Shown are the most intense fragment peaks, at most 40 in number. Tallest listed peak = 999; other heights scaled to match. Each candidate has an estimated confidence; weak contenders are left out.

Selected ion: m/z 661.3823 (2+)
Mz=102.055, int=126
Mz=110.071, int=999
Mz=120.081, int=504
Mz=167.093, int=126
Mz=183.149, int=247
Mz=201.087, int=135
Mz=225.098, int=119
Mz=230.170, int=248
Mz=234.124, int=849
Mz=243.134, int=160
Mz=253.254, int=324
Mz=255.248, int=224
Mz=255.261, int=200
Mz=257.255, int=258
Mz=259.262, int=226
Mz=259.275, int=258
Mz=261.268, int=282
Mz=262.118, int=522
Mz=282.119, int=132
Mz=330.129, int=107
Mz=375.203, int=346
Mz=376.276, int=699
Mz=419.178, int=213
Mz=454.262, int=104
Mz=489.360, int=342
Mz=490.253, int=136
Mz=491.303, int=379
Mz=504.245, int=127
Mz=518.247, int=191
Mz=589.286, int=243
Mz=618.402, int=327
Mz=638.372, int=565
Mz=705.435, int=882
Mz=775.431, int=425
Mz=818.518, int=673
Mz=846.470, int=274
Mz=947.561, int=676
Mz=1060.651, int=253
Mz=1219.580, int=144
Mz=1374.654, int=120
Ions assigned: y(1) at 376.28; y(2) at 489.36; y(3) at 618.40; y(4) at 705.44; y(5) at 818.52; y(6) at 947.56; y(7) at 1060.65; b(2) at 262.12; b(3) at 375.20; b(4) at 504.25; a(2) at 234.12; LE internal at 243.13; imm. E at 102.06; imm. F at 120.08; whole tag at 230.17
Top hit: NFLELSELK[TMT6plex]
Match confidence: high
Modified residues: a TMT 6/10/11-plex tag on K9; Formula: C58[13C]4H101N12[15N]O18; Mass error: +0.6 ppm; Intensity explained: 51%; Backbone bonds with an ion: 7 of 8; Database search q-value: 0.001; From protein: V-type proton ATPase subunit a (MGAL_10B027985, A0A8B6DAR5); Position in protein: 122-130; Species: Mytilus galloprovincialis; Observed mass: 1320.750 Da

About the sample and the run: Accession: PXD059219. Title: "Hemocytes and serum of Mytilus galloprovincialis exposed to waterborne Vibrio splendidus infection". Source species: Mytilus galloprovincialis. Sample conditions: run type: fraction series; material: hemocytes; tmt mix: 5 control and 5 Vibrio splendidus infected pools; fraction: high pH fraction 4. Digestion protease: trypsin. Instrument = LTQ Orbitrap Elite.